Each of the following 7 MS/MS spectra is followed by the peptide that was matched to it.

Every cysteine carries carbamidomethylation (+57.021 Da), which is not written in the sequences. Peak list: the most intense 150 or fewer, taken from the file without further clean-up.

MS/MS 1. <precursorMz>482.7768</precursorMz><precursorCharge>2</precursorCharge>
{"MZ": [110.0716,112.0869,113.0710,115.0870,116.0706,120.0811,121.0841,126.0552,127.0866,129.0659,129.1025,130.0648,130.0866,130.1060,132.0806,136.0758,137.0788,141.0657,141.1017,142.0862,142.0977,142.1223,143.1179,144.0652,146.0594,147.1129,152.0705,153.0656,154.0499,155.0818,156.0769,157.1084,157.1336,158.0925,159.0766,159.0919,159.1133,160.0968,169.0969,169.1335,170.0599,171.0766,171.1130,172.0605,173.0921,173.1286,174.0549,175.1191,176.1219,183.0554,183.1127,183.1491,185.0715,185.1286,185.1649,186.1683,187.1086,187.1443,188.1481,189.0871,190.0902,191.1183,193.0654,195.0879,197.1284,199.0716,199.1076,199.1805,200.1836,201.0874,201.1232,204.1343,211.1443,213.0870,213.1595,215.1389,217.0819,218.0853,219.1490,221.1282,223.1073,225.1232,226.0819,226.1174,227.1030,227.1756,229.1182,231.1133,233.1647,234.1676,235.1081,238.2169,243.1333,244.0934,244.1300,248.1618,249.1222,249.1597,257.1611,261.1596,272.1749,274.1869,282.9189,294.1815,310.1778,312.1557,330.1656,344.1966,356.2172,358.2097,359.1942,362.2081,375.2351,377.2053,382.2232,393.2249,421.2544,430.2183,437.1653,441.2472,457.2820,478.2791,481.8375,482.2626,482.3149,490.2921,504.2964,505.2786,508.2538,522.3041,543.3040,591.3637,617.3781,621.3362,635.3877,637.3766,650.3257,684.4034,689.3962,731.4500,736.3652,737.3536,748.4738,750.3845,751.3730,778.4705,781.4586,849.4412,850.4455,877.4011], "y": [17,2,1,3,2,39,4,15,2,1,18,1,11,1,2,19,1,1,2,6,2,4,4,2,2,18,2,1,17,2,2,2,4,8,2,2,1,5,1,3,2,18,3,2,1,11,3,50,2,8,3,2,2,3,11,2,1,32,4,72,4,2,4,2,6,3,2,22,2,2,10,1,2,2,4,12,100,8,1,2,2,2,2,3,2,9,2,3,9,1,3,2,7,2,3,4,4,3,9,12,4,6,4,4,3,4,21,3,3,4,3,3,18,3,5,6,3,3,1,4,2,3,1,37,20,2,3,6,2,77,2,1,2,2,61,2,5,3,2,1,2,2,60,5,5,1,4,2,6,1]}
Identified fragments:
mz,ion
112.0869,imm R-NH3
120.0811,imm F
121.0841,imm F 13C
157.1084,y1-H2O+
158.0925,y1-NH3+
173.1286,int. TV-CO
175.1191,y1+
176.1219,y1+ 13C
183.1127,int. TV-H2O
189.0871,a2+
190.0902,a2+ 13C
199.0716,b2-H2O+
199.1805,int. LL-CO
200.1836,int. LL-CO 13C
201.1232,int. TV
215.1389,int. EL-CO
217.0819,b2+
218.0853,b2+ 13C
221.1282,int. FT-CO
225.1232,int. EL-H2O
227.1756,int. LL
231.1133,int. FT-H2O
233.1647,int. LF-CO
234.1676,int. LF-CO 13C
243.1333,int. EL
249.1222,int. FT
257.1611,y2-NH3+
261.1596,int. LF
274.1869,y2+
312.1557,b3-H2O+
330.1656,b3+
344.1966,int. LFT-H2O
356.2172,int. ELL
358.2097,y3-NH3+
362.2081,int. LFT
375.2351,y3+
504.2964,y4-H2O+
505.2786,y4-NH3+
522.3041,y4+
617.3781,y5-H2O+
635.3877,y5+
731.4500,y6-NH3+
748.4738,y6+
Candidate sequences:
1. SELLFTVR	almost certain
Precursor error: +0.1 ppm
Cleavages seen: 6 of 7
Stretches of unproven order: S1-E2

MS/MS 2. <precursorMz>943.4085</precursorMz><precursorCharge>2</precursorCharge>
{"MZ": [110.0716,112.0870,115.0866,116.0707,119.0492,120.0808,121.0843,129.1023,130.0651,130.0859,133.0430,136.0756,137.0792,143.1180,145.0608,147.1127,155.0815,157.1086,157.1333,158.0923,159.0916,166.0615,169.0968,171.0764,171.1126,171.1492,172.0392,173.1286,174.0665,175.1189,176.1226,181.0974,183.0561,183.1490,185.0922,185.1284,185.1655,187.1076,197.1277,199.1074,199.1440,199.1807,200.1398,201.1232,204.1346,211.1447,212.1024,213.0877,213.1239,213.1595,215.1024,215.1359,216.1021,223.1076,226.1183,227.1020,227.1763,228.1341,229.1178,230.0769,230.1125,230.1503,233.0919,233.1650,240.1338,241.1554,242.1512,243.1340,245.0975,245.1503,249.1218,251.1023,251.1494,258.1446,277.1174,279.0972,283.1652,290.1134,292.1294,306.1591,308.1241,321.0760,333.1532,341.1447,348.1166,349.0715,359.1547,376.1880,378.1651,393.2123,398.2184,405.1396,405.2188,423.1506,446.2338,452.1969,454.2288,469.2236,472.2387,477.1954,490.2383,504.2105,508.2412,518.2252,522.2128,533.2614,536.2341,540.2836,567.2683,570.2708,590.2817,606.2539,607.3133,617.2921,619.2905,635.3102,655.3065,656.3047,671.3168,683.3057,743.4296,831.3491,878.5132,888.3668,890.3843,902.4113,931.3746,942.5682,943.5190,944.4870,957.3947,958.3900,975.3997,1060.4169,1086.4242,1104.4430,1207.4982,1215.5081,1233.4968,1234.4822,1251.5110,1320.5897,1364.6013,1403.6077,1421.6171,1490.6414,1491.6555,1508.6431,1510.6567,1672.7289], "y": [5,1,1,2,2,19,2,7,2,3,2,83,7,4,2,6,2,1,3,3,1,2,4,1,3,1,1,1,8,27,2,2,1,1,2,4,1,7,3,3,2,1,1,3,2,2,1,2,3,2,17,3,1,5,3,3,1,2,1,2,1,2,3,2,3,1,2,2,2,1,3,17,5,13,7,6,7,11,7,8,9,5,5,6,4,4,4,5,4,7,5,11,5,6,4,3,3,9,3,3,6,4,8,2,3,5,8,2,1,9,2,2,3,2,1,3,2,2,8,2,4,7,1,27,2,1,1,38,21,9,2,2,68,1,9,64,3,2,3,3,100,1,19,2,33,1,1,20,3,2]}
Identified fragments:
mz,ion
112.0870,imm R-NH3
120.0808,imm F
121.0843,imm F 13C
133.0430,imm C(cam)
136.0756,imm Y
137.0792,imm Y 13C
143.1180,int. GL-CO
145.0608,int. SG
157.1086,y1-H2O+
158.0923,y1-NH3+
171.1126,int. GL
175.1189,y1+
176.1226,y1+ 13C
187.1076,a2+
215.1024,b2+
223.1076,int. YS-CO
233.0919,int. YS-H2O
240.1338,int. SGL-H2O
249.1218,int. FE-CO
251.1023,int. YS
258.1446,int. SGL
277.1174,int. FE
279.0972,int. DY
290.1134,int. YSG-H2O
306.1591,y2+
308.1241,int. YSG
378.1651,b3+
423.1506,int. DYSG
452.1969,y3-NH3+
469.2236,y3+
504.2105,b5-H2O+
522.2128,b5+
570.2708,y4+
617.2921,b6-H2O+
671.3168,y5+
831.3491,y6+
888.3668,y7+
957.3947,y8-H2O+
958.3900,y8-H2O+ 13C
975.3997,y8+
1086.4242,y9-H2O+
1104.4430,y9+
1215.5081,b11+
1233.4968,y10-H2O+
1234.4822,y10-NH3+
1251.5110,y10+
1364.6013,y11+
1403.6077,y12-H2O+
1421.6171,y12+
1490.6414,y13-H2O+
1491.6555,y13-H2O+ 13C
1508.6431,y13+
Candidate sequences:
1. VDYSGLFESGCTTYMR	almost certain
Precursor error: +0.1 ppm
Cleavages seen: 14 of 15
Stretches of unproven order: V1-D2

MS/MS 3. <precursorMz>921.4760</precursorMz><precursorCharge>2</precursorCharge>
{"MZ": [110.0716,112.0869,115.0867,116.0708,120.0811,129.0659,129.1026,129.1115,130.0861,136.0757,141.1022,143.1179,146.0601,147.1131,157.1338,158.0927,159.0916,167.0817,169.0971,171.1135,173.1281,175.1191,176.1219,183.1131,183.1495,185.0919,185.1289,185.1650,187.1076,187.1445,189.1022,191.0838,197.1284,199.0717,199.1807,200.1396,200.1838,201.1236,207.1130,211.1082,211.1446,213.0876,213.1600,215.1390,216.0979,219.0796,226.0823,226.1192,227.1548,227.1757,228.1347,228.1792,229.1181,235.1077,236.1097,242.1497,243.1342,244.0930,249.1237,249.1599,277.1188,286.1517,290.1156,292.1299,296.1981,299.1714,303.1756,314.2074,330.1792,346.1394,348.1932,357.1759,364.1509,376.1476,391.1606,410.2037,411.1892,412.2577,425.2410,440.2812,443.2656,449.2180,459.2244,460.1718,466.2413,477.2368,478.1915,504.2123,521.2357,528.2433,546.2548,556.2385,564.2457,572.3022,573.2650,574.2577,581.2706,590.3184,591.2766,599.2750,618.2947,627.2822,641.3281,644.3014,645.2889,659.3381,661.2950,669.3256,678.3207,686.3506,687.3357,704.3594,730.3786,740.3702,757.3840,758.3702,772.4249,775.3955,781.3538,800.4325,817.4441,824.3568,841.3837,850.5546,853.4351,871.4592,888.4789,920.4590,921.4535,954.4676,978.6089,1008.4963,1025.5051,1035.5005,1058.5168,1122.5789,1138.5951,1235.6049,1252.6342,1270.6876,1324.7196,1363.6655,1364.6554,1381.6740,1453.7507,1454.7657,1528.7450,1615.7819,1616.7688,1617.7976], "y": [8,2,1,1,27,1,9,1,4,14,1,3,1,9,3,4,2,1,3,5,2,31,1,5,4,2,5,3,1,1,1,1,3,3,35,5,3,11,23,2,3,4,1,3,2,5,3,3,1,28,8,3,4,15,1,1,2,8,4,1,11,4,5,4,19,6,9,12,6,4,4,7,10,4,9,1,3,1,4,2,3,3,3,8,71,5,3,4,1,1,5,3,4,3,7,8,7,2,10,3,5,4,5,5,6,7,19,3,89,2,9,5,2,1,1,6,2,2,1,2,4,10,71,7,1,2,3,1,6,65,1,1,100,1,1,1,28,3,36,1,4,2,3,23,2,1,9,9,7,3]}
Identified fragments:
mz,ion
112.0869,imm R-NH3
120.0811,imm F
136.0757,imm Y
157.1338,int. LA-CO
158.0927,y1-NH3+
173.1281,int. LS-CO
175.1191,y1+
176.1219,y1+ 13C
183.1131,int. LS-H2O
185.0919,int. PD-CO
185.1289,int. LA
199.1807,a2+
200.1396,int. NL-CO
200.1838,a2+ 13C
201.1236,int. LS
207.1130,int. SF-CO
213.0876,int. PD
216.0979,int. EN-CO
226.0823,int. EN-H2O
227.1757,b2+
228.1347,int. NL
228.1792,b2+ 13C
235.1077,int. SF
236.1097,int. SF 13C
244.0930,int. EN
249.1237,int. FE-CO
277.1188,int. FE
286.1517,y2-NH3+
292.1299,int. YQ
296.1981,b3-H2O+
299.1714,int. NLA
303.1756,y2+
314.2074,b3+
330.1792,int. LSF-H2O
346.1394,int. SFE-H2O
348.1932,int. LSF
357.1759,int. ENL
364.1509,int. SFE
376.1476,int. YPD
391.1606,int. FEN
412.2577,int. NLAL
443.2656,b4-H2O+
449.2180,y3-NH3+
466.2413,y3+
477.2368,int. LSFE
478.1915,int. SFEN
504.2123,int. PDYQ
564.2457,y4-NH3+
572.3022,b5-H2O+
581.2706,y4+
590.3184,b5+
661.2950,y5-NH3+
678.3207,y5+
686.3506,b6-H2O+
687.3357,b6-NH3+
704.3594,b6+
817.4441,b7+
824.3568,y6-NH3+
841.3837,y6+
871.4592,b8-NH3+
888.4789,b8+
954.4676,y7+
1025.5051,y8+
1138.5951,y9+
1235.6049,y10-NH3+
1252.6342,y10+
1363.6655,y11-H2O+
1364.6554,y11-NH3+
1381.6740,y11+
1528.7450,y12+
1615.7819,y13+
Candidate sequences:
1. LLSFENLALYPDYQR	almost certain
Precursor error: +0.8 ppm
Cleavages seen: 13 of 14
Stretches of unproven order: none

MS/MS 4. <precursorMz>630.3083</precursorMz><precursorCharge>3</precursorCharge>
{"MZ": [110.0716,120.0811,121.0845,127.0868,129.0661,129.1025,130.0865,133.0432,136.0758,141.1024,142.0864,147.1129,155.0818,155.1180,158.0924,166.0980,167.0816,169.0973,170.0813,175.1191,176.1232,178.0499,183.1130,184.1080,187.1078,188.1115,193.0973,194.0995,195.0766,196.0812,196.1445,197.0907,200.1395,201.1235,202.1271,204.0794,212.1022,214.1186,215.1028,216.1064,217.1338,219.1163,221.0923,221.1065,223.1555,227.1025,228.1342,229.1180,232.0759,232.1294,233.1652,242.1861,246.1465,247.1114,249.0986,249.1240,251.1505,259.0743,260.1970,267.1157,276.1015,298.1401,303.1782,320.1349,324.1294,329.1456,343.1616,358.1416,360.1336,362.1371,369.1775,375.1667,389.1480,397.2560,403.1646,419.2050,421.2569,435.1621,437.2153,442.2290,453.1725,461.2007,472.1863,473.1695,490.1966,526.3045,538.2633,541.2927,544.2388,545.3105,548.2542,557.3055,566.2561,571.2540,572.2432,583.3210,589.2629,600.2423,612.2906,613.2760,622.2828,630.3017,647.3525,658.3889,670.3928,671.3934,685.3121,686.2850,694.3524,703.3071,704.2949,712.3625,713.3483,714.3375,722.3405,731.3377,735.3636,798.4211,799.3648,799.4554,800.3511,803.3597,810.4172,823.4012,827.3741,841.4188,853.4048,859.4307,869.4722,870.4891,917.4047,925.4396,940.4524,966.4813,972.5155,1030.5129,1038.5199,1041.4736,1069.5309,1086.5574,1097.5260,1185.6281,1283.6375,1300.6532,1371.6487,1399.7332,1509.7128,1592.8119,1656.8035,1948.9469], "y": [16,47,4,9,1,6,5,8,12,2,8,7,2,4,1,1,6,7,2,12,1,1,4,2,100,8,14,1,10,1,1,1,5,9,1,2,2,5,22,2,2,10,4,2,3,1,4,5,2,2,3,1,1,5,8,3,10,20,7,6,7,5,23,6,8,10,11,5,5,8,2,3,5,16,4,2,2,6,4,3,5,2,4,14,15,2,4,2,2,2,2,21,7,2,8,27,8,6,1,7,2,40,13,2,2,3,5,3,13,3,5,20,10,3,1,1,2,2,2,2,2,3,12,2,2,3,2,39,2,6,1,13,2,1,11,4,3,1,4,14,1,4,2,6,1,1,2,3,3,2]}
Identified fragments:
mz,ion
110.0716,imm H
120.0811,imm F
121.0845,imm F 13C
129.1025,y1-H2O+
130.0865,y1-NH3+
147.1129,y1+
187.1078,a2+
188.1115,a2+ 13C
197.0907,b2-H2O+
200.1395,int. VQ-CO
214.1186,int. VN
215.1028,b2+
216.1064,b2+ 13C
219.1163,int. M[+15.9949]V-CO
223.1555,int. HL-CO
228.1342,int. VQ
242.1861,y2-H2O+
247.1114,int. M[+15.9949]V
251.1505,int. HL
260.1970,y2+
276.1015,int. QM[+15.9949]
324.1294,int. GEH
329.1456,int. DVN
343.1616,b3+
362.1371,int. M[+15.9949]VD
375.1667,int. VQM[+15.9949]
397.2560,y3+
437.2153,int. GEHL
442.2290,int. DVNL
453.1725,int. EGEH
472.1863,b4-H2O+
473.1695,b4-NH3+
490.1966,b4+
571.2540,b5-H2O+
572.2432,b5-NH3+
583.3210,y5+
589.2629,b5+
686.2850,b6-H2O+
694.3524,y6-H2O+
704.2949,b6+
712.3625,y6+
803.3597,b7+
841.4188,y7-H2O+
853.4048,b8-CH4SO+
859.4307,y7+
917.4047,b8+
972.5155,y8+
1069.5309,y9-NH3+
1086.5574,y9+
1185.6281,y10+
1283.6375,y11-NH3+
1300.6532,y11+
1399.7332,y12+
1656.8035,y14-H2O+
Candidate sequences:
1. DVQM[+15.9949]VDVNLFEGEHLK	almost certain
Precursor error: -0.3 ppm
Cleavages seen: 13 of 15
Stretches of unproven order: D1-V2, G12-E13

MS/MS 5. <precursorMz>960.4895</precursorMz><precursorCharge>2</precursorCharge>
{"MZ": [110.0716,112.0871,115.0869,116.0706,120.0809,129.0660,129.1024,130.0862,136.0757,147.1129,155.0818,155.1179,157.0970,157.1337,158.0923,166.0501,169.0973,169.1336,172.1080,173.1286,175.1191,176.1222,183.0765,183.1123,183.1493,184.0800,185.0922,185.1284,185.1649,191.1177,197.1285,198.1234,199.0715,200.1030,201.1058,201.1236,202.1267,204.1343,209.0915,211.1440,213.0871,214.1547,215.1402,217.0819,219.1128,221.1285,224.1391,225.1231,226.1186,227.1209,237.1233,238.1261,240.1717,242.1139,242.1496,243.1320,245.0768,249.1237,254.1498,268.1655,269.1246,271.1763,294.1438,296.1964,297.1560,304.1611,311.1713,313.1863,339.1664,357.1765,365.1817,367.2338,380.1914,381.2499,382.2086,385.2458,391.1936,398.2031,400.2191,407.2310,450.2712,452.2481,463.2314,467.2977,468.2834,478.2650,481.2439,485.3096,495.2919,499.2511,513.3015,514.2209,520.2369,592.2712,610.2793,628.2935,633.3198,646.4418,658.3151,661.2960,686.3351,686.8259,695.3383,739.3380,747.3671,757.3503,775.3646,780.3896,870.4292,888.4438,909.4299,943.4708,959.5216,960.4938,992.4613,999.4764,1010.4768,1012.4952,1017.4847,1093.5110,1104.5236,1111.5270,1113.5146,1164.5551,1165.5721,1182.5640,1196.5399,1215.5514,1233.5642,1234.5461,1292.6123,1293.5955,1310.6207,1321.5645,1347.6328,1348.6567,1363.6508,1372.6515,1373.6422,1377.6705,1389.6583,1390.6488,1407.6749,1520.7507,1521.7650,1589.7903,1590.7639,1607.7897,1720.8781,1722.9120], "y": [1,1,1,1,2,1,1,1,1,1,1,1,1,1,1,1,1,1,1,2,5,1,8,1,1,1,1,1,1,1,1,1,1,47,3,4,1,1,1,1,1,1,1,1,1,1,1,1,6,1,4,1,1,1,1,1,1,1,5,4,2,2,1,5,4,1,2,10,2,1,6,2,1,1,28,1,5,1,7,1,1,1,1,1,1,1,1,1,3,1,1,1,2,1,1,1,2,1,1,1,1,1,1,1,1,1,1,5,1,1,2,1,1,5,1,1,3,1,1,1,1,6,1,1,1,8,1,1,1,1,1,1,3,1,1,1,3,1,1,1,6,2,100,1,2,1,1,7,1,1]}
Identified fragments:
mz,ion
112.0871,imm R-NH3
120.0809,imm F
158.0923,y1-NH3+
172.1080,a2+
173.1286,int. IS-CO
175.1191,y1+
176.1222,y1+ 13C
183.0765,b2-NH3+
183.1123,int. IS-H2O
183.1493,int. IP-CO
184.0800,b2-NH3+ 13C
198.1234,int. PQ-CO
199.0715,int. ES-H2O
200.1030,b2+
201.1058,b2+ 13C
201.1236,int. IS
202.1267,int. IS 13C
211.1440,int. IP
214.1547,int. QI-CO
215.1402,int. IE-CO
217.0819,int. ES
225.1231,int. IE-H2O
226.1186,int. PQ
227.1209,int. PQ 13C
242.1496,int. QI
243.1320,int. IE
297.1560,int. PQA
304.1611,y2+
313.1863,b3+
382.2086,b4-H2O+
391.1936,y3+
398.2031,int. PQAT
400.2191,b4+
485.3096,a5+
495.2919,b5-H2O+
499.2511,int. PQATT
513.3015,b5+
520.2369,y4+
628.2935,int. PQATTE
633.3198,y5+
695.3383,y12-H2O++
780.3896,y6+
909.4299,y7+
960.4938,precursor++
992.4613,y8-H2O+
1010.4768,y8+
1093.5110,y9-H2O+
1111.5270,y9+
1164.5551,y10-H2O+
1182.5640,y10+
1292.6123,y11-H2O+
1293.5955,y11-NH3+
1310.6207,y11+
1389.6583,y12-H2O+
1407.6749,y12+
1520.7507,y13+
1521.7650,y13+ 13C
1589.7903,y14-H2O+
1590.7639,y14-NH3+
1607.7897,y14+
1720.8781,y15+
Candidate sequences:
1. AQISIPQATTEFIESER	almost certain
Precursor error: +0.4 ppm
Cleavages seen: 15 of 16
Stretches of unproven order: A1-Q2

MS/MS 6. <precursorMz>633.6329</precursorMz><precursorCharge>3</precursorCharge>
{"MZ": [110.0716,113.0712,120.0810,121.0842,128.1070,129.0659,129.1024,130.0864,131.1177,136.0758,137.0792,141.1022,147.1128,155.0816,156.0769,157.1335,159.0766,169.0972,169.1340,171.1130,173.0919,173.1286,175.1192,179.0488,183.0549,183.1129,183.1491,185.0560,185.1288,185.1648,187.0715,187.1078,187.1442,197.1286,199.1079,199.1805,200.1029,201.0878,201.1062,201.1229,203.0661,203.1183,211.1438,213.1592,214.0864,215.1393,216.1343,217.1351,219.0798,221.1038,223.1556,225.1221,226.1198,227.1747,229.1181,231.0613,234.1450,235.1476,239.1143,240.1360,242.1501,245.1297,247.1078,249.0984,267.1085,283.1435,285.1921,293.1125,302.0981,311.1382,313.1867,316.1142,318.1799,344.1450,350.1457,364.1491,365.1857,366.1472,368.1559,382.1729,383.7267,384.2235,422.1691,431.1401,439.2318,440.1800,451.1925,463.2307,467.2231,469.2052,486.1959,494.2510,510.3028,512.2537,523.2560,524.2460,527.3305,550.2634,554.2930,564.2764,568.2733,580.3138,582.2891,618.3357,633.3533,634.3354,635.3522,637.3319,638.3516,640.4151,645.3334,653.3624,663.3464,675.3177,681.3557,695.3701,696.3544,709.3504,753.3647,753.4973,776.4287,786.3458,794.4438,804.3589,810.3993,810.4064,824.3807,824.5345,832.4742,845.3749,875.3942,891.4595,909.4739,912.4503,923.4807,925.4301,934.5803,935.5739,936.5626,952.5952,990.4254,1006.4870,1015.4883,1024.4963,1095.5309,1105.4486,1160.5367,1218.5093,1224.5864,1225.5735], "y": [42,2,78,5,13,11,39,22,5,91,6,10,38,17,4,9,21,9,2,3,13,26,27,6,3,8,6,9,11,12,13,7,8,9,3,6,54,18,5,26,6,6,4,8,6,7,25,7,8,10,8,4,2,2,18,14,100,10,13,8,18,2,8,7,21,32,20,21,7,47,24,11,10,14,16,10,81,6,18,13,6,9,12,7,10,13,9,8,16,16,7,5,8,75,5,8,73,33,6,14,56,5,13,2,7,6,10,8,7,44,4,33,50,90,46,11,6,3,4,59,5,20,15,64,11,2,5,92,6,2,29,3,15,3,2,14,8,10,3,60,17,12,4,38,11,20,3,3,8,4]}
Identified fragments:
mz,ion
110.0716,imm H
120.0810,imm F
121.0842,imm F 13C
129.1024,y1-H2O+
130.0864,y1-NH3+
136.0758,imm Y
137.0792,imm Y 13C
147.1128,y1+
159.0766,int. DA-CO
173.0919,int. AE-CO
173.1286,a2+
183.1129,b2-H2O+
187.0715,int. DA
187.1442,int. TI-CO
197.1286,int. TI-H2O
199.1805,int. IL-CO
201.0878,int. AE
201.1229,b2+
203.0661,int. DD-CO
215.1393,int. TI
216.1343,y2-H2O+
217.1351,y2-H2O+ 13C
219.0798,int. MS
221.1038,int. HT-H2O
227.1747,int. IL
229.1181,int. LD
231.0613,int. DD
234.1450,y2+
235.1476,y2+ 13C
239.1143,int. HT
249.0984,int. EH-H2O
267.1085,int. EH
283.1435,int. YF-CO
293.1125,int. EY
302.0981,int. DDA
311.1382,int. YF
316.1142,int. DAE
344.1450,int. LDD
350.1457,int. TEH-H2O
364.1491,int. AEY
365.1857,y3+
366.1472,int. FMS
368.1559,int. TEH
422.1691,int. EYF-H2O
431.1401,int. DDAE
439.2318,a4+
440.1800,int. EYF
467.2231,b4+
469.2052,int. TEHT
512.2537,y4+
550.2634,b5-H2O+
568.2733,b5+
653.3624,a6+
663.3464,b6-H2O+
675.3177,y5+
681.3557,b6+
776.4287,b7-H2O+
786.3458,y6-H2O+
794.4438,b7+
804.3589,y6+
875.3942,y7+
891.4595,b8-H2O+
909.4739,b8+
990.4254,y8+
1006.4870,b9-H2O+
1024.4963,b9+
1095.5309,b10+
1105.4486,y9+
1224.5864,b11+
Candidate sequences:
1. VTEHTILDDAEYFMSK	almost certain
Precursor error: +0.0 ppm
Cleavages seen: 13 of 15
Stretches of unproven order: V1-T2, E3-H4

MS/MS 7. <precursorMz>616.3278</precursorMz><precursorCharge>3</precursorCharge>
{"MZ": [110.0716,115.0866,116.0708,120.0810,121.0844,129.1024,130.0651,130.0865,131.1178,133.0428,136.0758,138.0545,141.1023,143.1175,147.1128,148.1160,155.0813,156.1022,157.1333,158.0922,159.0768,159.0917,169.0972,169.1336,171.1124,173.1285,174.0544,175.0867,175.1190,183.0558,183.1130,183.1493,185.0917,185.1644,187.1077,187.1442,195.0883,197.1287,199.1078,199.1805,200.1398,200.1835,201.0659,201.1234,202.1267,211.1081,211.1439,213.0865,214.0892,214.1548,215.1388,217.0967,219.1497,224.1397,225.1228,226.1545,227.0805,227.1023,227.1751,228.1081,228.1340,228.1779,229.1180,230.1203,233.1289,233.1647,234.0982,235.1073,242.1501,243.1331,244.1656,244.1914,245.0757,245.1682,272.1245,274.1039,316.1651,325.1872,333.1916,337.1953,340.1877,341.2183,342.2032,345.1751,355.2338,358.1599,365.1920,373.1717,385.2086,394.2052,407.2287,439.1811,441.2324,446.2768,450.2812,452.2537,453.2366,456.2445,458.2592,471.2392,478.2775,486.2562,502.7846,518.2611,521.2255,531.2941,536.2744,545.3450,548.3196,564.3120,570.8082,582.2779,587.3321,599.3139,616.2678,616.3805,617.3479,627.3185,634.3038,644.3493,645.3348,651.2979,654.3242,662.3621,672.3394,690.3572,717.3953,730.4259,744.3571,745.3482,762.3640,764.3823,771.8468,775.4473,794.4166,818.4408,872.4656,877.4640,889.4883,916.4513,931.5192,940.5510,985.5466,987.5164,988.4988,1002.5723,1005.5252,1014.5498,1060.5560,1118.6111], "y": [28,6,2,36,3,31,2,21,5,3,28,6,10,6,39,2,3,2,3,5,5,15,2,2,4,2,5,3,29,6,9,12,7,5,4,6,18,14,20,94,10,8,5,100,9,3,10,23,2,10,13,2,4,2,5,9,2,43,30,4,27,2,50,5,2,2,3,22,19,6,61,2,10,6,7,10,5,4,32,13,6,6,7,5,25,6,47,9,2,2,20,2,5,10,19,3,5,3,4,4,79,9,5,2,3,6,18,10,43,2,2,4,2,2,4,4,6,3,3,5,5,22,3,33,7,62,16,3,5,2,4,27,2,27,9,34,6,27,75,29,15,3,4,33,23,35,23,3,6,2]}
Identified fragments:
mz,ion
110.0716,imm H
129.1024,y1-H2O+
130.0865,y1-NH3+
147.1128,y1+
148.1160,y1+ 13C
159.0917,imm W
195.0883,b2+
228.1340,int. GGL
234.0982,b3-H2O+
272.1245,int. GDV
274.1039,int. TGD
316.1651,y2-NH3+
333.1916,y2+
337.1953,a4+
340.1877,int. PEI
341.2183,int. GGLL
365.1920,b4+
373.1717,int. TGDV
385.2086,int. GDVL
394.2052,b8++
439.1811,int. PDPE
441.2324,int. PEIT
446.2768,y3+
450.2812,a5+
478.2775,b5+
545.3450,y4+
662.3621,a7+
690.3572,b7+
717.3953,y6+
818.4408,y7+
916.4513,b9+
931.5192,y8+
Candidate sequences:
1. HGGLLPDPEITGDVLWK	almost certain
Precursor error: -0.5 ppm
Cleavages seen: 12 of 16
Stretches of unproven order: H1-G2, G3-L4, P6-D7, G12-D13

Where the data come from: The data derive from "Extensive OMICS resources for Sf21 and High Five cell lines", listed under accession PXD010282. The study's record names Spodoptera frugiperda and Trichoplusia ni. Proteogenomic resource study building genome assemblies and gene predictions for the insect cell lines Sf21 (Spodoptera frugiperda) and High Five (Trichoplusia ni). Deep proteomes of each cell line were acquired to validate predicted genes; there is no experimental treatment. Proteins were proteolysed with trypsin. The software merged each recognised isotope cluster into one peak at charge 1.